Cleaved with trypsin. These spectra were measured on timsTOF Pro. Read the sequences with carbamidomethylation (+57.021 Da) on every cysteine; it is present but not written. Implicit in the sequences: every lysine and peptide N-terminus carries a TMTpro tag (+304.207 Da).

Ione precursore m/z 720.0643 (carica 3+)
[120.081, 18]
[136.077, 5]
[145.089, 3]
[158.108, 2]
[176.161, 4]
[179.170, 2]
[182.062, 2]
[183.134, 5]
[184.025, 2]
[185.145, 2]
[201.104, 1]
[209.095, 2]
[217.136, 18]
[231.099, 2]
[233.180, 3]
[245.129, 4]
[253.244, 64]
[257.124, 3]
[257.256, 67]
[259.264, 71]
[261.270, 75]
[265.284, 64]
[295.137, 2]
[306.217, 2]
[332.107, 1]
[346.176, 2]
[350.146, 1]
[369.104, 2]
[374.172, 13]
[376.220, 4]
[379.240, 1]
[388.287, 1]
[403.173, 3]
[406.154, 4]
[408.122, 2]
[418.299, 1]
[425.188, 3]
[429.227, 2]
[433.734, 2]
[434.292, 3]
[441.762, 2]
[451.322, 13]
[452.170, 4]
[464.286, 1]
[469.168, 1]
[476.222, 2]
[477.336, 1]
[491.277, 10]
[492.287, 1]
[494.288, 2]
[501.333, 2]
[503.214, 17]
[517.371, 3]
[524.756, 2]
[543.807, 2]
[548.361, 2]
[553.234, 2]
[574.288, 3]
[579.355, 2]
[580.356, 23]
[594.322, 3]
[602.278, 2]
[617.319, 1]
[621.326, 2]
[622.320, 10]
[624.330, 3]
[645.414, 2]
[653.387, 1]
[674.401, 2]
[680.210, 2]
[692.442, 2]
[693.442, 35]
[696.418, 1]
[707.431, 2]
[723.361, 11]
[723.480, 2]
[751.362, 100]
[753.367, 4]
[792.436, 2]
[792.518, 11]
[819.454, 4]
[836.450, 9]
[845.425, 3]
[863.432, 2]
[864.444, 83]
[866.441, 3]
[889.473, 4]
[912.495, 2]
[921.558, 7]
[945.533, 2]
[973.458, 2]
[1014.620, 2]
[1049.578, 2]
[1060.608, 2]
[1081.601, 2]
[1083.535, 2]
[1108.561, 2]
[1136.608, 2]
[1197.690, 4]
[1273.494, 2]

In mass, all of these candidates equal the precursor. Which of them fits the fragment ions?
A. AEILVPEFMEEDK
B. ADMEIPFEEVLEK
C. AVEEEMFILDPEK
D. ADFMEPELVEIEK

Choice B (ADMEIPFEEVLEK). Matching the b and y ions to the spectrum gives 1 for A, 11 for B, 3 for C and 5 for D.

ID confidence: 90%
Matched peaks: 120.081 Imm-F | 374.172 internal MEI | 434.292 y1-NH3 | 451.322 y1 | 491.277 b2 | 503.214 internal PFEE | 580.356 y2 | 594.322 a3 | 602.278 internal PFEEV | 622.320 b3 | 693.442 y3 | 751.362 b4 | 792.518 y4 | 836.450 a5 | 864.444 b5 | 921.558 y5 | 1108.561 b7 | 1197.690 y7